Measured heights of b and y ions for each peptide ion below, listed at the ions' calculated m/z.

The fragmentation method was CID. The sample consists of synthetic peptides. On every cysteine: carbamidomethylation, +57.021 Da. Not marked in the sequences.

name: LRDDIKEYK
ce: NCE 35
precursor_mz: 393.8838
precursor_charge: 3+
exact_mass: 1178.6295
mz_array: [284.160, 310.176, 340.703, 371.216, 385.219, 435.738, 439.219, 500.246, 517.269, 567.314, 613.330]
intensity_array: [2, 11, 100, 3, 4, 8, 4, 60, 2, 4, 3]
assignment: ["y4++", "y2", "y5++", "b6++", "b3", "b7++", "y3", "b4", "b8++", "y4", "b5"]

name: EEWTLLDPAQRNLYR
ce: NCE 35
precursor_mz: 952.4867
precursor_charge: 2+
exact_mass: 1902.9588
mz_array: [445.172, 509.283, 546.219, 565.309, 566.797, 623.339, 659.304, 730.404, 772.388, 823.444, 887.415, 920.506, 1017.559, 1729.854]
intensity_array: [1, 100, 2, 3, 2, 4, 3, 1, 4, 19, 12, 1, 70, 2]
assignment: ["b3", "y8++", "b4", "y4", "y9++", "y10++", "b5", "y12++", "b6", "y13++", "b7", "y7", "y8", "b14"]

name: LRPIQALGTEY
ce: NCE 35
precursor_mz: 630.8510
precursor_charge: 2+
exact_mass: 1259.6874
mz_array: [182.081, 270.192, 311.124, 340.216, 396.758, 412.171, 425.269, 469.193, 475.793, 480.329, 540.314, 582.277, 608.388, 653.314, 679.425, 781.373, 792.509, 849.531, 950.578, 991.509, 1079.621]
intensity_array: [2, 30, 9, 1, 5, 5, 3, 18, 20, 14, 100, 15, 28, 14, 28, 8, 89, 18, 36, 41, 15]
assignment: ["y1", "b2", "y2", "b6++", "b7++", "y3", "b8++", "y4", "b9++", "b4", "b10++", "y5", "b5", "y6", "b6", "y7", "b7", "b8", "b9", "y9", "b10"]

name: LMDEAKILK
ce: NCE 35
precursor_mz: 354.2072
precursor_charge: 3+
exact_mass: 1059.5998
mz_array: [147.113, 245.132, 260.197, 286.710, 344.670, 360.159, 373.281, 401.212, 408.745, 474.265, 489.201, 501.376, 560.238, 572.413]
intensity_array: [5, 10, 2, 34, 7, 2, 3, 1, 100, 92, 5, 3, 7, 2]
assignment: ["y1", "b2", "y2", "y5++", "b6++", "b3", "y3", "b7++", "y7++", "y8++", "b4", "y4", "b5", "y5"]

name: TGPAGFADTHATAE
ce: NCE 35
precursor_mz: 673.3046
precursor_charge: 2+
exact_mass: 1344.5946
mz_array: [219.098, 256.129, 320.145, 327.166, 384.188, 391.182, 478.217, 513.736, 528.241, 531.256, 564.259, 594.270, 599.778, 602.293, 622.781, 629.289, 717.320, 744.316, 815.353, 818.368, 955.427, 962.421, 1019.443, 1026.464, 1090.480, 1127.512, 1187.533, 1198.549]
intensity_array: [5, 3, 2, 7, 4, 2, 1, 21, 6, 12, 27, 100, 27, 6, 9, 16, 10, 17, 39, 2, 6, 25, 35, 11, 4, 18, 2, 3]
assignment: ["y2", "b3", "y3", "b4", "b5", "y4", "b10++", "b11++", "y5", "b6", "b12++", "y12++", "b13++", "b7", "y13++", "y6", "b8", "y7", "y8", "b9", "b10", "y9", "y10", "b11", "y11", "b12", "y12", "b13"]

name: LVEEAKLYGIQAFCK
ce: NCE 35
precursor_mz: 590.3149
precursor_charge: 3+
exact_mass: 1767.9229
mz_array: [213.160, 327.157, 342.202, 412.210, 454.212, 471.245, 473.766, 493.742, 502.277, 525.249, 542.282, 558.819, 614.331, 622.848, 649.850, 653.308, 658.366, 670.377, 714.371, 766.392, 778.893, 783.461, 811.916, 823.413, 828.427, 946.524, 1003.546, 1116.630]
intensity_array: [6, 2, 1, 4, 4, 1, 2, 2, 1, 8, 2, 5, 3, 5, 5, 10, 4, 1, 10, 1, 100, 2, 3, 4, 5, 2, 4, 2]
assignment: ["b2", "y5++", "b3", "y7++", "y3", "b4", "b8++", "y8++", "b9++", "y4", "b5", "b10++", "y10++", "b11++", "y11++", "y5", "b12++", "b6", "y12++", "y6", "y13++", "b7", "b14++", "y7", "y14++", "b8", "b9", "b10"]